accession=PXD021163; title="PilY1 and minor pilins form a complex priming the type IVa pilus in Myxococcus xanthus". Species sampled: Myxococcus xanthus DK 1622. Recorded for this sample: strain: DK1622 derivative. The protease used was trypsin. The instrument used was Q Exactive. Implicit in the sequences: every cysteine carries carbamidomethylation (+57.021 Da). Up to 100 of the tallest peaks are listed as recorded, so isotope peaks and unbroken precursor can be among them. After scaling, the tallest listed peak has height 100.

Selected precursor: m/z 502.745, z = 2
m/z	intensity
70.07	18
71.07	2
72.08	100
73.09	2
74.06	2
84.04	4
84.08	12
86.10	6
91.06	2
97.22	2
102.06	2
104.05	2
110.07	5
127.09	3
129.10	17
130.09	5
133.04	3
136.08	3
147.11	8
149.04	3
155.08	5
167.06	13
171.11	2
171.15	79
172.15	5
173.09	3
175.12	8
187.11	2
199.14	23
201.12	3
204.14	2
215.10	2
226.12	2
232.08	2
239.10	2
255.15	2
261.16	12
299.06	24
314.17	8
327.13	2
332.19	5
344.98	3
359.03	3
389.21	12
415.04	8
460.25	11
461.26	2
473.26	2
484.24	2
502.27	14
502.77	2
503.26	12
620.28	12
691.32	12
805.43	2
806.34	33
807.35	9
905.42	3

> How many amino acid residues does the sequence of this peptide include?
11 residues long.

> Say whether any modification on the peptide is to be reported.
No modifications to list.

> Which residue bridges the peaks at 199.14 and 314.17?
Measured gap 115.03 versus residue mass 115.03: a match to aspartate (D).

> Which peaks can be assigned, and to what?
147.11 → y_1 +K
204.14 → y_2 +G
261.16 → y_3 +G
332.19 → y_4 +A
389.21 → y_5 +G
460.25 → y_6 +A
620.28 → y_7 +C
691.32 → y_8 +A
806.34 → y_9 +D
905.42 → y_10 +V
199.14 → b_2 +VV
314.17 → b_3 +D
129.10 → y_1-H2O
130.09 → y_1-NH3
187.11 → y_2-NH3
171.15 → a_2
215.10 → internal-VD
232.08 → internal-AC
72.08 → immonium V
84.08 → immonium K-NH3
133.04 → immonium C(cam)
73.09 → immonium V isotope
172.15 → a_2 isotope
461.26 → y_6 isotope
807.35 → y_9 isotope

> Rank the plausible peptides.
VVDACAGAGGK (confident, 99%)

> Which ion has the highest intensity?
The peak at m/z 72.08 comes from immonium V, that is, the immonium ion of valine.

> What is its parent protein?
Methyltransferase, RsmB/NOP family (MXAN_2578, Q1D976), residues 276 to 286.